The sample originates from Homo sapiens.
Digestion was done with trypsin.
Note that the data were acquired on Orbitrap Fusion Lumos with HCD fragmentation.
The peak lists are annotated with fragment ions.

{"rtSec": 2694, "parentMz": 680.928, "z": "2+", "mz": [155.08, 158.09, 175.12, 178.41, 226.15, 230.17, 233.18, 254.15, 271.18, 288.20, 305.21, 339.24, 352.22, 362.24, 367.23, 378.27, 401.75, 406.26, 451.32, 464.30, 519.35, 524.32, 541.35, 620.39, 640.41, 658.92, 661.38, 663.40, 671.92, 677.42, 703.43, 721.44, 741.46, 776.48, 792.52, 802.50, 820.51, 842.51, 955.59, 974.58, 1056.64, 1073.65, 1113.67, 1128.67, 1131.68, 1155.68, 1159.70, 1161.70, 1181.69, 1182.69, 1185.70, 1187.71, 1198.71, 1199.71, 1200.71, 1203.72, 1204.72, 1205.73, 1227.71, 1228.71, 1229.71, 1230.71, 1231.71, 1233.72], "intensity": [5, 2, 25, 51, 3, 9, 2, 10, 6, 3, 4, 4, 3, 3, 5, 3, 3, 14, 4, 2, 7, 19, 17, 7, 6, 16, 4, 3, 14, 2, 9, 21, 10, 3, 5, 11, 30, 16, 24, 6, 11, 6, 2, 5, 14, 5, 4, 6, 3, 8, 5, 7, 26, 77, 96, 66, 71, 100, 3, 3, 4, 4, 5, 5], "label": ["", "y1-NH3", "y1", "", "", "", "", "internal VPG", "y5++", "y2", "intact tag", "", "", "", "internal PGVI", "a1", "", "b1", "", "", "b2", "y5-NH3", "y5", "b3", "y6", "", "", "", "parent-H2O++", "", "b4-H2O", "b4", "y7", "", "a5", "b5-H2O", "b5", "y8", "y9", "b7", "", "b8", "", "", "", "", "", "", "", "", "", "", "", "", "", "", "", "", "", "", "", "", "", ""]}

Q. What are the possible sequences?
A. [TMTpro]-TLTTVPGVIR 0.99

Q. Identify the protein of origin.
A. Developmentally-regulated GTP-binding protein 1 (DRG1, Q9Y295), residues 98 to 107.

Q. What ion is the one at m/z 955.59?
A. m/z 955.59: y9, the last 9 residues (LTTVPGVIR), charge 1+.

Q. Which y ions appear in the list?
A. y1, y2, y5, y6, y7, y8 and y9.